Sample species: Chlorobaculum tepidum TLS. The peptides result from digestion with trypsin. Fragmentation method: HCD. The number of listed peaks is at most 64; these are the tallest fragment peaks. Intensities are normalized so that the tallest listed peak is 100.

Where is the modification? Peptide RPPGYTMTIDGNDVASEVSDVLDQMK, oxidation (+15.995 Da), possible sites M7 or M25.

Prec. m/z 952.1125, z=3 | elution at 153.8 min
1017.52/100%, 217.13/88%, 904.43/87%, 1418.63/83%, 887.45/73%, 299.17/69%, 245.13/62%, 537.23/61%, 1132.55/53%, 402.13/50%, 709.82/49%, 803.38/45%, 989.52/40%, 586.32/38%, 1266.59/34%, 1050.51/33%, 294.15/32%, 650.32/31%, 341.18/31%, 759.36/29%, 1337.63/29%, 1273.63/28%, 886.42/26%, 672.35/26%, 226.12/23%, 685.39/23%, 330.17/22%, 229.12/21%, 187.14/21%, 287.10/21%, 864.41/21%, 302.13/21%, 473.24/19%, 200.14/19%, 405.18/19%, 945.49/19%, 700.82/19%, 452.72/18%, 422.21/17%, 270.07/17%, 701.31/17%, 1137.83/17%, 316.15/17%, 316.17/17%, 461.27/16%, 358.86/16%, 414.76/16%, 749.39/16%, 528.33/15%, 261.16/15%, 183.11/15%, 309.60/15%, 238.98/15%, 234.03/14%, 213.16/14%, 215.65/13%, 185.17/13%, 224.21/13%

On the basis of b(8) at 904.43, b(9) at 1017.52 and b(13) at 1418.63, the site that fits is M25, not M7. RPPGYTMTIDGNDVASEVSDVLDQM[Oxidation]K, modified at M25.

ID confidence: confident, 99%
Labelled peaks: 185.17 = internal VL-CO; 213.16 = internal VL; 229.12 = internal ID; 287.10 = internal DGN; 294.15 = y(2); 302.13 = internal VSD; 316.15 = internal SEV; 330.17 = internal TID; 402.13 = internal DGND; 405.18 = y(3)-NH3; 422.21 = y(3); 452.72 = b(8)++; 473.24 = y(4)-CH4SO; 537.23 = y(4); 586.32 = y(5)-CH4SO; 650.32 = y(5); 672.35 = b(6); 685.39 = y(6)-CH4SO; 700.82 = b(13)-H2O++; 701.31 = b(13)-NH3++; 709.82 = b(13)++; 749.39 = y(6); 759.36 = b(14)++; 803.38 = b(7); 864.41 = y(7); 886.42 = b(8)-H2O; 887.45 = y(8)-CH4SO; 904.43 = b(8); 989.52 = a(9); 1017.52 = b(9); 1050.51 = y(9); 1132.55 = b(10); 1266.59 = y(11); 1273.63 = y(12)-CH4SO; 1337.63 = y(12); 1418.63 = b(13)